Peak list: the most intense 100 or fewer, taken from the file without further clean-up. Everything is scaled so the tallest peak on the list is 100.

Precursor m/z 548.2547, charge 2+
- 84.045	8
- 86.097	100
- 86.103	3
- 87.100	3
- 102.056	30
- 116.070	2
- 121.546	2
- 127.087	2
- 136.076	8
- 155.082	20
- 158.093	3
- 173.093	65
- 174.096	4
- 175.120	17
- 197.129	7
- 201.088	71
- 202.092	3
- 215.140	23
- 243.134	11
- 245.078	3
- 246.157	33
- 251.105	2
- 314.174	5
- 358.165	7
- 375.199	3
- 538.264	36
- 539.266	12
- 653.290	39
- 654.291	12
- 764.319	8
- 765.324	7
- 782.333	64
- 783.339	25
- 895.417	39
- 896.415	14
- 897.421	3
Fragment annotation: y1 +R 175.120, y2 +A 246.157, y3 +E 375.199, y4 +Y 538.264, y5 +D 653.290, y6 +E 782.333, y7 +I 895.417, b2 +AE 201.088, b3 +I 314.174, y1-NH3 158.093, y6-H2O 764.319, a2 173.093, int EI-CO 215.140, int EI 243.134, int ED 245.078, int IED 358.165, E-H2O immonium 84.045, L/I immonium 86.097, E immonium 102.056, Y immonium 136.076, L/I immonium iso1 87.100, a2 iso1 174.096, b2 iso1 202.092, y4 iso1 539.266, y5 iso1 654.291, y6-H2O iso1 765.324, y6 iso1 783.339, y7 iso1 896.415, y7 iso2 897.421
Possible peptides:
#1 AEIEDYEAR 0.99
Mods: none
Elemental formula: C46H70N12O19
Calculated mass: 1094.4880 Da
Precursor error: +6.2 ppm
Cleavages seen: 7 of 8
Source protein: PH domain-containing protein DDB_G0275795 (DDB_G0275795, Q1ZXL0)
Organism: Dictyostelium discoideum
Precursor neutral mass: 1094.495 Da
Residues whose order the peaks leave open: A1-E2

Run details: The sample comes from Dictyostelium discoideum. The protease here was trypsin. The instrument in this experiment was Q Exactive; ions were fragmented by HCD.